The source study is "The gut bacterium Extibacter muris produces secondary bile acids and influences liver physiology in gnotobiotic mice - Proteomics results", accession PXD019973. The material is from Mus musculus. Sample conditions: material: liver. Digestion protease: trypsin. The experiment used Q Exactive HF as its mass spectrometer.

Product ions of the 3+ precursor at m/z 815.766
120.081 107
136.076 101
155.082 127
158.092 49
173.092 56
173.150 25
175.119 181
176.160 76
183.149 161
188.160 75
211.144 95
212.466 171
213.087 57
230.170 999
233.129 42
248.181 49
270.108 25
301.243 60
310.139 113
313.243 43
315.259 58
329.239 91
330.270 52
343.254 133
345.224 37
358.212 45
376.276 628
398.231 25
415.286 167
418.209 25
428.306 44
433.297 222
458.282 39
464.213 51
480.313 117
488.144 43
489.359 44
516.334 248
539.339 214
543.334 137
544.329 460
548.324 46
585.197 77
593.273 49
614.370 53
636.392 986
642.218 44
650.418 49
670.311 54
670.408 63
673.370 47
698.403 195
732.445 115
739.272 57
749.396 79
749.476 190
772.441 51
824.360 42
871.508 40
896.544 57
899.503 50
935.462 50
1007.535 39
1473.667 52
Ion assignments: 376.276 = y1 | 539.339 = y2 | 636.392 = y3 | 749.476 = y4 | 896.544 = y5 | 415.286 = b2 | 544.329 = b3 | 698.403 = b5 | 398.231 = b6^2 | 1007.535 = b8 | 670.311 = b11^2 | 732.445 = y4-17 | 330.270 = a1 | 516.334 = a3 | 670.408 = a5 | 155.082 = int PG | 183.149 = int PL-28 | 211.144 = int PL | 213.087 = int PD | 270.108 = int DGP | 310.139 = int PPD | 358.212 = int PLF | 464.213 = int PGPPD | 488.144 = int PDC[Carbamidomethyl]D | 585.197 = int PPDC[Carbamidomethyl]D | 642.218 = int PPDC[Carbamidomethyl]DG | 120.081 = F immonium | 136.076 = Y immonium | 230.170 = intact tag
Candidate sequences: {"K[TMT6plex]GEPGPPDC[Carbamidomethyl]DGPLFLPYK[TMT6plex]": "probable"}
Molecular formula: C107[13C]8H175N23[15N]2O31S
Backbone bonds with an ion: 11 of 17
Source protein: Ribosome-binding protein 1 (Rrbp1, Q99PL5)
Position in protein: 837-854
Species: Mus musculus
Precursor neutral mass: 2444.276 Da
Residues the ladder does not order: K1-G2, P4-G5, P7-D8, C9-G11, P12-L13